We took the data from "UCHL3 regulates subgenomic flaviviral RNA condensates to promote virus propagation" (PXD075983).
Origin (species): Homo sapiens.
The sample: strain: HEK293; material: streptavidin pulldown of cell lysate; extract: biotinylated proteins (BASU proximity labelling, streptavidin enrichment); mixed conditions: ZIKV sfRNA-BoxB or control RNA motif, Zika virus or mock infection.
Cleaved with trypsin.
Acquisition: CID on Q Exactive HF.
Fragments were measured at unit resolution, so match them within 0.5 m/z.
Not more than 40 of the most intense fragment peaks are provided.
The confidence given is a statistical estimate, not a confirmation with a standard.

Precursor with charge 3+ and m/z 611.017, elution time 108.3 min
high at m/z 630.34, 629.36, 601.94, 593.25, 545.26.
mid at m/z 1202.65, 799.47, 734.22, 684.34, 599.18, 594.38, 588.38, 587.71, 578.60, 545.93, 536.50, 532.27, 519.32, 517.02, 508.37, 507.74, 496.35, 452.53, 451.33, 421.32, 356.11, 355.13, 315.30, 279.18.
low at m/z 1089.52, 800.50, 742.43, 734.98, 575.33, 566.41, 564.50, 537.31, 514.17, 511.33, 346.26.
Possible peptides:
* (tmtpro)-TLPSNSQGIPPFLR 0.99
PTMs: a TMTpro tag on the N-terminus | Elemental formula: C77[13C]7H136N20[15N]2O23 | Monoisotopic mass: 1830.0324 Da | Explained intensity: 71% | Bonds covered: 5 of 13 | Source protein: Proto-oncogene c-Rel (REL, Q04864) | Protein positions: 435-448 | Organism: Homo sapiens
Assigned peaks:
| m/z | ion |
|---|---|
| 315.30 | y5^2 |
| 517.02 | b7^2 |
| 519.32 | b2 |
| 532.27 | y4 |
| 536.50 | b8-H2O^2 |
| 545.26 | b8^2 |
| 588.38 | a3 |
| 593.25 | b9-H2O^2 |
| 601.94 | b9^2 |
| 629.36 | y5 |
| 630.34 | y5 iso1 |
| 742.43 | y6 |
| 799.47 | y7 |
| 1089.52 | b8 |
| 1202.65 | b9 |